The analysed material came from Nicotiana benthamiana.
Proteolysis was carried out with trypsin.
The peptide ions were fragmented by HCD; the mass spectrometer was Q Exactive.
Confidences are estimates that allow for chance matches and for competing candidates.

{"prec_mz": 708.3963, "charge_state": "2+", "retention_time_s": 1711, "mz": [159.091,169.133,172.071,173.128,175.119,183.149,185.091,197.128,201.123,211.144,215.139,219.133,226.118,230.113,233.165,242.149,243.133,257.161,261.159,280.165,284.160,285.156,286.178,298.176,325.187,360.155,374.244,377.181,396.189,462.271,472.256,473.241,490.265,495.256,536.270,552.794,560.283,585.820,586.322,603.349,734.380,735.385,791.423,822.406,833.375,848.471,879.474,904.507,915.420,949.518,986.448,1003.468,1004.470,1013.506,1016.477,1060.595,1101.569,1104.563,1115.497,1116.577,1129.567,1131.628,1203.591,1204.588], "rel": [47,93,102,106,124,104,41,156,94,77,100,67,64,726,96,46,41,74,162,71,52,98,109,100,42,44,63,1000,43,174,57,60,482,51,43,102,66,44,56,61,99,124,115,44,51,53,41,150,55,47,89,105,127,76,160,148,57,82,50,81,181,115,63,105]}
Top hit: GNIAGVISTIQTNK, 0.99
Mods: none; Chemical formula: C60H106N18O21; Monoisotopic mass: 1414.7780 Da; Mass error: +0.0 ppm; Bonds covered: 8 of 13; Observed mass: 1414.778 Da; Order taken from the database: G1-N2, G5-V6, S8-T9, Q11-T12, N13-K14
What each peak is: 490.265 (y4); 261.159 (y2); 904.507 (y8); 1060.595 (y10); 1131.628 (y11); 791.423 (y7); 172.071 (b2); 285.156 (b3); 257.161 (a3); 603.349 (y5); 473.241 (y4-NH3); 472.256 (y4-H2O); 586.322 (y5-NH3); 495.256 (b6-NH3); 242.149 (int(IAG)); 396.189 (b5-NH3)